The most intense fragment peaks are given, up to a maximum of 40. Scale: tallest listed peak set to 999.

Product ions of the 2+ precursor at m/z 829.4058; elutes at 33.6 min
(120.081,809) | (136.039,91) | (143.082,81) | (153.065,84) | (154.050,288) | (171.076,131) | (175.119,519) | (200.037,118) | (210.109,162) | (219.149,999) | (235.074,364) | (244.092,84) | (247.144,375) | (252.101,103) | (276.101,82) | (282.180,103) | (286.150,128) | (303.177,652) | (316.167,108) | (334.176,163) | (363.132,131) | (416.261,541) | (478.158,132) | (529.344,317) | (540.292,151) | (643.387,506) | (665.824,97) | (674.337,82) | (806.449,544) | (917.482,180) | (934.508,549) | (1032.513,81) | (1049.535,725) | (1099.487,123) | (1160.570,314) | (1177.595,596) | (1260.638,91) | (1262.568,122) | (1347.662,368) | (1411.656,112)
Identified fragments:
175.119,y1 +R
303.177,y2 +Q
416.261,y3 +I
529.344,y4 +L
643.387,y5 +N
806.449,y6 +Y
934.508,y7 +Q
1049.535,y8 +D
1177.595,y9 +Q
1411.656,y11 +SM(ox)
247.144,b2 +FV
334.176,b3 +S
286.150,y2-NH3
917.482,y7-NH3
1032.513,y8-NH3
1160.570,y9-NH3
1260.638,y10-CH4SO
1347.662,y11-CH4SO
316.167,b3-H2O
219.149,a2
235.074,int(SM(ox))
244.092,int(QD)
276.101,int(M(ox)Q)
363.132,int(SM(ox)Q)
478.158,int(SM(ox)QD)
120.081,immonium F
Peptide call: FVSM(ox)QDQYNLIQR
Probability correct: 0.99
Calculated monoisotopic mass: 1656.7930 Da
Error: +2.4 ppm
Intensity explained: 85%
Cleavages seen: 11 of 12
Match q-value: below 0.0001
Order not fixed by the main ion series: F1-V2

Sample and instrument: Peptides were produced with trypsin as the protease. Precursors were fragmented using HCD; instrument: Q Exactive.